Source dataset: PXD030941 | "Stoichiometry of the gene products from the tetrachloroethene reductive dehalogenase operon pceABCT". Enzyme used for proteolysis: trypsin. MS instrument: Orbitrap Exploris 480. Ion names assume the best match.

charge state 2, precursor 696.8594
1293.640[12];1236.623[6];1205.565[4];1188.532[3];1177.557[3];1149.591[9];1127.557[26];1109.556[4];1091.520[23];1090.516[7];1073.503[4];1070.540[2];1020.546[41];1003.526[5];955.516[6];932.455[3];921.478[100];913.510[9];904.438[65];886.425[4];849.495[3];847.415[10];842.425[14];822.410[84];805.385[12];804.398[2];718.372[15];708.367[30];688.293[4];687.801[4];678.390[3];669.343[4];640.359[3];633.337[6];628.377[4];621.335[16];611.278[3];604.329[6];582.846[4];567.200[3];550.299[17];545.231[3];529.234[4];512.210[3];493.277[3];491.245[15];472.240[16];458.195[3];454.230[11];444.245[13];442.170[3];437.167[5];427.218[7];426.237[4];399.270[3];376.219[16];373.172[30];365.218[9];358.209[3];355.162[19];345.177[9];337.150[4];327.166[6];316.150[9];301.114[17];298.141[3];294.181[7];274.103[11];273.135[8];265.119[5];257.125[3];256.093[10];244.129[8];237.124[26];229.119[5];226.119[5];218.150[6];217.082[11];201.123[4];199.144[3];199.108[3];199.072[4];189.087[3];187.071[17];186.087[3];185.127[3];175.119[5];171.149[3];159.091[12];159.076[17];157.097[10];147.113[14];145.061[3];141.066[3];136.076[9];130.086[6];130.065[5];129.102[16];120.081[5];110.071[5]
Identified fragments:
* 120.081 = immonium F
* 129.102 = a2
* 130.086 = y1-17
* 141.066 = int. SA-18
* 145.061 = int. GS
* 147.113 = y1
* 157.097 = b2
* 159.076 = int. SA
* 171.149 = int. VV-28
* 186.087 = int. GQ
* 189.087 = int. SE-28
* 199.072 = int. SE-18
* 199.144 = int. VV
* 201.123 = int. EV-28
* 217.082 = int. SE
* 226.119 = b3-18
* 229.119 = int. EV
* 244.129 = b3
* 256.093 = int. GSE-18
* 257.125 = int. AGQ
* 274.103 = int. GSE
* 294.181 = y2
* 298.141 = int. SEV-18
* 316.150 = int. SEV
* 345.177 = a4
* 355.162 = b4-18
* 365.218 = y3
* 373.172 = b4
* 444.245 = a5
* 454.230 = b5-18
* 472.240 = b5
* 493.277 = y4
* 550.299 = y5
* 621.335 = y6
* 708.367 = y7
* 804.398 = y8-18
* 805.385 = y8-17
* 822.410 = y8
* 921.478 = y9
* 1003.526 = y10-17
* 1020.546 = y10
* 1149.591 = y11
* 1236.623 = y12
* 1293.640 = y13
Peptide candidates: {"VGSEVVNSAGQAFK": "99%"}
PTMs: none | Calculated monoisotopic mass: 1391.7045 Da | Explained intensity: 58% | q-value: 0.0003 | Stretches of unproven order: none